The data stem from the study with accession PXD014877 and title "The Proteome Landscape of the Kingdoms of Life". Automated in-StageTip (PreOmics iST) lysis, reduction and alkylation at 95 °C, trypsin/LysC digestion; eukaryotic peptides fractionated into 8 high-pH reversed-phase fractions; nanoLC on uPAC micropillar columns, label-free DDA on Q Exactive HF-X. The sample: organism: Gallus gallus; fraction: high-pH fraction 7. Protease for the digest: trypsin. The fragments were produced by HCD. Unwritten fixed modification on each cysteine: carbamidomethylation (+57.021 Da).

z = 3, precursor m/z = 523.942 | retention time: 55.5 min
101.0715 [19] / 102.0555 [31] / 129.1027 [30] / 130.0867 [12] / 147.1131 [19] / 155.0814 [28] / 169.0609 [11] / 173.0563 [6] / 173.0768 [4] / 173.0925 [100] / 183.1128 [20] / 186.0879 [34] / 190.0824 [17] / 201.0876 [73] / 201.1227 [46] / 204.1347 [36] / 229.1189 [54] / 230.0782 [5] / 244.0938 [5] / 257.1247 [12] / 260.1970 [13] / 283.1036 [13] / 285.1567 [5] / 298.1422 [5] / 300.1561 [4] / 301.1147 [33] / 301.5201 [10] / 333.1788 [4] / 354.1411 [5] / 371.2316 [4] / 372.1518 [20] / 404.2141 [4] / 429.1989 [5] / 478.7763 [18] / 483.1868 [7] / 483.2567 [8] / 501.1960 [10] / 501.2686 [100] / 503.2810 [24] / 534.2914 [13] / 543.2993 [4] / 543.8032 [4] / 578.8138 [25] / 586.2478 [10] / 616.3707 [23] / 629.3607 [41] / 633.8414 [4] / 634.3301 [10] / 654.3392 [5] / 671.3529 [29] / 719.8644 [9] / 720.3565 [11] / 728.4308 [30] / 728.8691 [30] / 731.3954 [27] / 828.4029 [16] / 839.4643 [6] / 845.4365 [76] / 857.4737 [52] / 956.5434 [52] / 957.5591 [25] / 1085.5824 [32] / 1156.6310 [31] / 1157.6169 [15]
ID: IDGQAEVEVKPAEGK - 0.99
Calculated mass: 1568.8046 Da | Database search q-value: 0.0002 | Protein match: Pescadillo homolog (PES1, A0A8V0X2P8) | Protein positions: 250-264 | Protein's organism: Gallus gallus | Precursor neutral mass: 1568.804 Da | Residues whose order the peaks leave open: G3-Q4
Assigned peaks: immonium Q = 101.0715, immonium E = 102.0555, y1-H2O = 129.1027, y1-NH3 = 130.0867, y1 = 147.1131, int. DG = 173.0563, int. AE-CO = 173.0925, int. GQ = 186.0879, int. AE = 201.0876, a2 = 201.1227, y2 = 204.1347, b2 = 229.1189, int. GQA = 257.1247, int. PAE = 298.1422, int. AEV = 300.1561, int. DGQ = 301.1147, y3 = 333.1788, int. DGQA = 372.1518, y4 = 404.2141, int. AEVE = 429.1989, y9++ = 478.7763, y5-H2O = 483.2567, y5 = 501.2686, y10-H2O++ = 534.2914, y10++ = 543.2993, y10++ 13C = 543.8032, y11++ = 578.8138, y6 = 629.3607, y12-H2O++ = 633.8414, y12-NH3++ = 634.3301, y13++ = 671.3529, y14-H2O++ = 719.8644, y14-NH3++ = 720.3565, y7 = 728.4308, y14++ = 728.8691, y8-H2O = 839.4643, y8 = 857.4737, y9 = 956.5434, y10 = 1085.5824, y11 = 1156.6310